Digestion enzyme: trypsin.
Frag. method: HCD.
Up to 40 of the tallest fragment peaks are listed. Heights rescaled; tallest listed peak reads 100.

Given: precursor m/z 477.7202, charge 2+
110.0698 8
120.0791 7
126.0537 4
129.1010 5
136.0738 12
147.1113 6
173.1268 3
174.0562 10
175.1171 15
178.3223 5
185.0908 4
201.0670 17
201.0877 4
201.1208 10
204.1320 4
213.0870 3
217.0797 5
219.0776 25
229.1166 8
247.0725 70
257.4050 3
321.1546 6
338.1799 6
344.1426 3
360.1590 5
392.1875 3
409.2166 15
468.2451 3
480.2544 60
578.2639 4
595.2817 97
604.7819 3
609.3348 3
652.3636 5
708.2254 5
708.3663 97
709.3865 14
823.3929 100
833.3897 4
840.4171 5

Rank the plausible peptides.
MDIDAAYR (0.99)

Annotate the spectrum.
136.0738: imm. Y, 175.1171: y(1), 201.1208: int DI-CO, 219.0776: a(2), 229.1166: int DI, 247.0725: b(2), 321.1546: y(2)-NH3, 338.1799: y(2), 344.1426: int DID, 360.1590: b(3), 392.1875: y(3)-NH3, 409.2166: y(3), 480.2544: y(4), 578.2639: y(5)-NH3, 595.2817: y(5), 708.3663: y(6), 823.3929: y(7)

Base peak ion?
Assignment for m/z 823.3929: y(7), i.e. the last 7 residues (DIDAAYR), charge 1+.